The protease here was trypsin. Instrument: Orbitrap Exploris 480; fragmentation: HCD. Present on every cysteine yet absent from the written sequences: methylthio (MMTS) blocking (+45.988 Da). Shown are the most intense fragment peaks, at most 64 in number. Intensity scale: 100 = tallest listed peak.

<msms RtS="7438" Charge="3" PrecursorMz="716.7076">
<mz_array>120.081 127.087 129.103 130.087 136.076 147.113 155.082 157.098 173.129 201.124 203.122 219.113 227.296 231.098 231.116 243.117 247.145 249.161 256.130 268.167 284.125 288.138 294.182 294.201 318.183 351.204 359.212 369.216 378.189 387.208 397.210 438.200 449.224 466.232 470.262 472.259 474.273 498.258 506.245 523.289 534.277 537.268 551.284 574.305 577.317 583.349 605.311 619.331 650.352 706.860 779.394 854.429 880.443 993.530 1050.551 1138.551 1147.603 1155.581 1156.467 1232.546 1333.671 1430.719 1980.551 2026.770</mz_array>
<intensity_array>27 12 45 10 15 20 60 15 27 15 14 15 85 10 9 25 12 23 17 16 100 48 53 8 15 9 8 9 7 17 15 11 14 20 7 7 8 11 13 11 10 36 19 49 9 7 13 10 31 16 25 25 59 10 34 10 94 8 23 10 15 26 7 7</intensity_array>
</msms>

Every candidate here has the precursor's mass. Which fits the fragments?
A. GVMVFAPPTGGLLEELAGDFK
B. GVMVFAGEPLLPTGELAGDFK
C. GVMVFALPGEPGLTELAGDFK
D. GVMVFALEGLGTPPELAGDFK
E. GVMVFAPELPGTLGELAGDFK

C: GVMVFALPGEPGLTELAGDFK.

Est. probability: 0.99
Labelled peaks:
- int(PGE), 284.125
- y11, 1147.603
- int(PG), 155.082
- y8, 880.443
- y2, 294.182
- y11 2+, 574.305
- b3, 288.138
- a2, 129.103
- y5, 537.268
- y10, 1050.551
- y6, 650.352
- immonium F, 120.081
- y14, 1430.719
- y7, 779.394
- y4, 466.232
- y1, 147.113
- int(PGEPGL), 551.284
- b4, 387.208
- y14-H2O 2+, 706.860
- int(LPG), 268.167
- b2, 157.098
- int(FA), 219.113
- y13, 1333.671
- int(LPGE), 397.210
- int(VFA), 318.183
- int(VM-CO), 203.122
- int(MVFA), 449.224
- b6, 605.311
- int(PG-CO), 127.087
- int(VF), 247.145
- int(PGEPG), 438.200
- int(PGLTE), 498.258
- y1-NH3, 130.087
- int(TE), 231.098
- b5, 534.277
- y9, 993.530
- a6, 577.317
- int(VM), 231.116
- int(PGLT), 369.216
- a4, 359.212
- b12, 1155.581
- int(MVF), 378.189